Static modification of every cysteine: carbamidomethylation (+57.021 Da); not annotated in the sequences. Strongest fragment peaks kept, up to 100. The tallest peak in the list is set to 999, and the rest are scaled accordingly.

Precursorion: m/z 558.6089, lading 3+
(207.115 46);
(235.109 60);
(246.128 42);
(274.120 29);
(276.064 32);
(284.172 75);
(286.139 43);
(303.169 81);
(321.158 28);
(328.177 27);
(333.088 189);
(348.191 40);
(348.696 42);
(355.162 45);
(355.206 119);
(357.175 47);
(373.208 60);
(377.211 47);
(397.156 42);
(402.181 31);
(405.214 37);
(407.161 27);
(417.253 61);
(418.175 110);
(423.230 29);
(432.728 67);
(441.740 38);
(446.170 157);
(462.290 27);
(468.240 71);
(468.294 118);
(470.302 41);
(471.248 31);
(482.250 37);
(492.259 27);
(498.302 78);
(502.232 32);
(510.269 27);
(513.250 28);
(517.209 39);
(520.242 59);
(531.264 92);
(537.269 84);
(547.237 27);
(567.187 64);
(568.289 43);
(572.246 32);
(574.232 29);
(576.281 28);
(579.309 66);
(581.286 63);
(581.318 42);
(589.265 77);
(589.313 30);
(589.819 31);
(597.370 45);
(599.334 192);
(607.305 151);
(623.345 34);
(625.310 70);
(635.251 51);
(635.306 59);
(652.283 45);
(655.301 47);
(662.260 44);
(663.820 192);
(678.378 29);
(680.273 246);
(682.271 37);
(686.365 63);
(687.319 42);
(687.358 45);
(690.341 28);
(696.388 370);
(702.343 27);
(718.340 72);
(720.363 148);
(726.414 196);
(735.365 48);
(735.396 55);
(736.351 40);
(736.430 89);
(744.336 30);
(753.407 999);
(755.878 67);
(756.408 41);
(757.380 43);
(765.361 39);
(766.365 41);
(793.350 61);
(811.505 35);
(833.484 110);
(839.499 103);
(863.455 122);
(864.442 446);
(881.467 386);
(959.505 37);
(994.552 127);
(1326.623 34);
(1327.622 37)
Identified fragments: 207.12 a2, 235.11 b2, 246.13 CI-28 internal, 274.12 CI internal, 276.06 DC internal, 284.17 y2, 286.14 IGD internal, 333.09 GDC internal, 348.19 b3, 348.70 y6(2+), 355.21 y3, 357.18 AIGD internal, 377.21 y7(2+), 402.18 CIQ internal, 405.21 b4, 432.73 y8-17(2+), 446.17 IGDC internal, 468.29 y4, 502.23 b5-18, 517.21 DCIQ internal, 520.24 b5, 599.33 y5, 635.31 y11(2+), 655.30 y12-17(2+), 662.26 b6-18, 663.82 y12(2+), 680.27 b6, 696.39 y6, 720.36 y13(2+), 753.41 y7, 755.88 y14(2+), 765.36 a7, 793.35 b7, 864.44 y8-17, 881.47 y8, 994.55 y9, 1326.62 y12, 1327.62 y12 13C
Best hit: YAIGDCIQGPMLAHK
ID confidence: 0.99
Formula: C73H116N20O21S2
Calculated monoisotopic mass: 1672.8065 Da
Bonds covered: 13 of 14
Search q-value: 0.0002
Residues the ladder does not order: H14-K15

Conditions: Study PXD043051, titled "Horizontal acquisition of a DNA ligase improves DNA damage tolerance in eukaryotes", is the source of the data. The analysed material came from Adineta vaga. Experimental condition: material: whole animal soluble protein extract. Digestion enzyme: trypsin. The experiment used timsTOF Pro as its mass spectrometer.